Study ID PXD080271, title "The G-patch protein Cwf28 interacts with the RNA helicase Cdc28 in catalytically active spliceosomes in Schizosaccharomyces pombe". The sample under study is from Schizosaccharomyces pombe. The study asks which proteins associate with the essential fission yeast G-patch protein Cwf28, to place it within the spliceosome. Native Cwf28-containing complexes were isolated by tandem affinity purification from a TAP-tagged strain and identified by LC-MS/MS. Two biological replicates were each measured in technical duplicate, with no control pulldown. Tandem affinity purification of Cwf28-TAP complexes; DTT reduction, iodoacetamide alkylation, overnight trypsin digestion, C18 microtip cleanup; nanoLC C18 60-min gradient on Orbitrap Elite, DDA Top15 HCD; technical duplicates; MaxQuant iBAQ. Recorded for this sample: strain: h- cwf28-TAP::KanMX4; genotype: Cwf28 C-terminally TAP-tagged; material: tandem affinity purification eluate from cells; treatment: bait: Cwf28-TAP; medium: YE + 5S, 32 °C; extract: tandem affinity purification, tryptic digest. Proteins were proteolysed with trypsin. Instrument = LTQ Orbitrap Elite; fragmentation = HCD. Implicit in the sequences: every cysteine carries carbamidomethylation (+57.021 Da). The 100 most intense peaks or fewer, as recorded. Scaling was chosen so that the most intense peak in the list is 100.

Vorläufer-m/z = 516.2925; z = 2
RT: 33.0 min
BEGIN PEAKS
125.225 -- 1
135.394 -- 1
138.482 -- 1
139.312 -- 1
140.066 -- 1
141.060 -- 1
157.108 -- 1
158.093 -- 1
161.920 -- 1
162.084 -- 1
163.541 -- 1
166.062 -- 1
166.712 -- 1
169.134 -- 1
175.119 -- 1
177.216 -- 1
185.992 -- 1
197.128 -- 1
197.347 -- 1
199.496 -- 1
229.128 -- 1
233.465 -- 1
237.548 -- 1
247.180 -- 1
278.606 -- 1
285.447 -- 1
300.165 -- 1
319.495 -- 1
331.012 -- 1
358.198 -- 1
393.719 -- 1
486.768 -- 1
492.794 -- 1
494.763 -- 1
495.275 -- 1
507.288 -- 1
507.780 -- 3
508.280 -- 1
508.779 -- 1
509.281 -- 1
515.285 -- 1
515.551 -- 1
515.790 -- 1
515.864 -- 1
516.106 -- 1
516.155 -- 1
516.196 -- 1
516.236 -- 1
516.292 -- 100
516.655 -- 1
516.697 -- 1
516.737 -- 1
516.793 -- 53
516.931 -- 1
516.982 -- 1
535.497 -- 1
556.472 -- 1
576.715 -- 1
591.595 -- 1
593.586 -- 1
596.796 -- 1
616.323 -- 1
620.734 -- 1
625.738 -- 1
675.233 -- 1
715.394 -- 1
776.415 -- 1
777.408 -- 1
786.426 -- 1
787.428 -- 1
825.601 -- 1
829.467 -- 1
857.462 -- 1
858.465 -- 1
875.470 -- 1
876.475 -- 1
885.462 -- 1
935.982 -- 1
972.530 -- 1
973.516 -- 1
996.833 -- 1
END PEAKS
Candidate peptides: {"RVAAMSVAAR": 0.99}
Mods: none | Chemical formula: C42H78N16O12S | Theoretical neutral mass: 1030.5706 Da | Error: -0.1 ppm | Cleavages seen: 6 of 9 | Protein: Pre-mRNA-splicing factor ATP-dependent RNA helicase-like protein cdc28 (cdc28, Q10752) | Species: Schizosaccharomyces pombe | Precursor neutral mass: 1030.570 Da
Annotated peaks: 516.292 parent(2+), 507.780 parent-17(2+), 508.280 parent-17(2+) iso1, 175.119 y1, 857.462 b9, 875.470 y9, 508.779 parent-17(2+) iso2, 157.108 y1-18, 507.288 parent-18(2+), 786.426 b8, 858.465 b9 iso1, 715.394 b7, 509.281 parent-17(2+) iso3, 300.165 y3-17, 229.128 y2-17, 776.415 y8, 876.475 y9 iso1, 393.719 b8(2+), 829.467 a9, 616.323 b6, 158.093 y1-17, 787.428 b8 iso1, 358.198 b7(2+)